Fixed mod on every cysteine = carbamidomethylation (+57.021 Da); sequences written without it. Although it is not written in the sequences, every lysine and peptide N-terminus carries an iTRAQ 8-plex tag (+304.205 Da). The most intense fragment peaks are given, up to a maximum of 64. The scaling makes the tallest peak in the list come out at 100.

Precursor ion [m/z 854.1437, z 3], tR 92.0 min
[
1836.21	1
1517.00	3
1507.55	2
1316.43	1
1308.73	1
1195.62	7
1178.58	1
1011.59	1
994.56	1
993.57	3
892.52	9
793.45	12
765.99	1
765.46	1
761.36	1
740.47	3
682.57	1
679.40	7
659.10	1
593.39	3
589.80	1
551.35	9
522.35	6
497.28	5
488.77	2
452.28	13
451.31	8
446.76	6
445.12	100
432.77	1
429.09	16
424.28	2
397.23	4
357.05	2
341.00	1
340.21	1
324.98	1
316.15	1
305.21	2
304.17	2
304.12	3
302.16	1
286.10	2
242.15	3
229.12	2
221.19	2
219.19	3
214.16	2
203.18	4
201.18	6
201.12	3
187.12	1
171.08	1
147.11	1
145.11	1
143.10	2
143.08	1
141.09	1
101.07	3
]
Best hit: FVQNVTSDLQLAAEFAAK, probability 99%
PTMs: only the fixed ones | Calculated mass: 2559.4158 Da | Observed mass: 2559.409 Da | Residues whose order the peaks leave open: S7-D8, Q10-L11, A12-E14
Fragment annotation: 101.07 = imm(Q) | 286.10 = int. TSD-H2O | 304.12 = int. TSD | 305.21 = intact tag | 316.15 = int. SDL | 424.28 = a1 | 451.31 = y1 | 452.28 = b1 | 497.28 = y7-H2O++ | 522.35 = y2 | 551.35 = b2 | 593.39 = y3 | 679.40 = b3 | 740.47 = y4 | 765.46 = a4 | 793.45 = b4 | 892.52 = b5 | 993.57 = b6 | 994.56 = y7-NH3 | 1011.59 = y7 | 1178.58 = b8-NH3 | 1195.62 = b8 | 1308.73 = b9

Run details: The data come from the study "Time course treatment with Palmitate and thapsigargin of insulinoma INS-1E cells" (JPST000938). Sample from Rattus rattus. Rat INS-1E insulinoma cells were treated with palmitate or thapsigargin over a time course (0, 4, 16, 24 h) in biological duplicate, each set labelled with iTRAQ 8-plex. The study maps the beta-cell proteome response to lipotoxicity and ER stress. Recorded for this sample: material: INS-1E insulinoma cells; strain: INS-1E. For digestion, trypsin was used. Instrument: LTQ Orbitrap Velos, HCD.